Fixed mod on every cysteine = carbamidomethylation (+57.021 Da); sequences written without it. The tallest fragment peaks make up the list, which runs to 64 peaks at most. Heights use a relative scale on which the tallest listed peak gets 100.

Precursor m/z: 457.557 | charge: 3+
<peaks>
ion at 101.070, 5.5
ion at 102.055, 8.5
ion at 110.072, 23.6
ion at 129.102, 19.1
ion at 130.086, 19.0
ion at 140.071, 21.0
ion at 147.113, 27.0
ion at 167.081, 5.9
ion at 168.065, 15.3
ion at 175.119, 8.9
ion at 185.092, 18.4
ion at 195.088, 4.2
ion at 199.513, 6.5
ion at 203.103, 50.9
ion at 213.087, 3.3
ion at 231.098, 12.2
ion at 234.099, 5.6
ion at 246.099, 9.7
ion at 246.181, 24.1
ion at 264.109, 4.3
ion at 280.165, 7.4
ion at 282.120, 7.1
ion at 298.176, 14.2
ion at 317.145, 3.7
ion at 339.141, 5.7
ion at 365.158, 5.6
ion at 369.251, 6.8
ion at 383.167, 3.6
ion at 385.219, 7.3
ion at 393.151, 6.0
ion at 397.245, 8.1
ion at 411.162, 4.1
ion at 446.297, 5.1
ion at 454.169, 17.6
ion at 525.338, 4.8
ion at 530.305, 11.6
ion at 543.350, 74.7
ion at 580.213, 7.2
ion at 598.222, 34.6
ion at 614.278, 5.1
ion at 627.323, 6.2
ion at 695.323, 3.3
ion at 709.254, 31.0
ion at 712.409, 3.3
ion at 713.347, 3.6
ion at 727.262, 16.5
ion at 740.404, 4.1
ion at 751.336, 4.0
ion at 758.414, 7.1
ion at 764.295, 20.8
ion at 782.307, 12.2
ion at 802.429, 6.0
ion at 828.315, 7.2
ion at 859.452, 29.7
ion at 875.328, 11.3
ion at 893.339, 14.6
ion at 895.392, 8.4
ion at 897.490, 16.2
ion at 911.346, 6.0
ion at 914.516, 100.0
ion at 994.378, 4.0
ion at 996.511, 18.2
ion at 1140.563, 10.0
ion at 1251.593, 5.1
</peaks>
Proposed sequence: TEGSHGGSDPSIVK, 99%
Mods: none; Chemical formula: C56H91N17O23; Calculated monoisotopic mass: 1369.6474 Da; Share of listed intensity explained: 46%; Backbone bonds with an ion: 8 of 13; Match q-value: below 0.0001; Residues the ladder does not order: T1-E2, G3-S4, G7-D9, S11-I12
Assigned peaks: 102.06 imm(E); 110.07 imm(H); 129.10 y1-H2O; 130.09 y1-NH3; 147.11 y1; 203.10 a2; 213.09 b2-H2O; 231.10 b2; 246.18 y2; 264.11 internal-GSH-H2O; 280.17 internal-PSI-H2O; 282.12 internal-GSH; 298.18 internal-PSI; 339.14 internal-GSHG; 397.25 internal-PSIV; 411.16 internal-EGSH; 446.30 y4; 525.34 y5-H2O; 543.35 y5; 802.43 y8; 828.32 b9; 859.45 y9; 994.38 b11-H2O; 996.51 y10; 1140.56 y12; 1251.59 y13-H2O
Looks chimeric with: RIDNQLR, charge 2, m/z 457.76; its peaks: 175.12 y1; 385.22 b3; 530.31 y4; 627.32 b5; 740.40 b6; 758.41 y6

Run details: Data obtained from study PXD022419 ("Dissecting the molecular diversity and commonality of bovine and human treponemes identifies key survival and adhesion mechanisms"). Sample conditions: organism: Treponema phagedenis; material: cell pellet. The digestion used trypsin. Measurements were performed with Q Exactive as the instrument.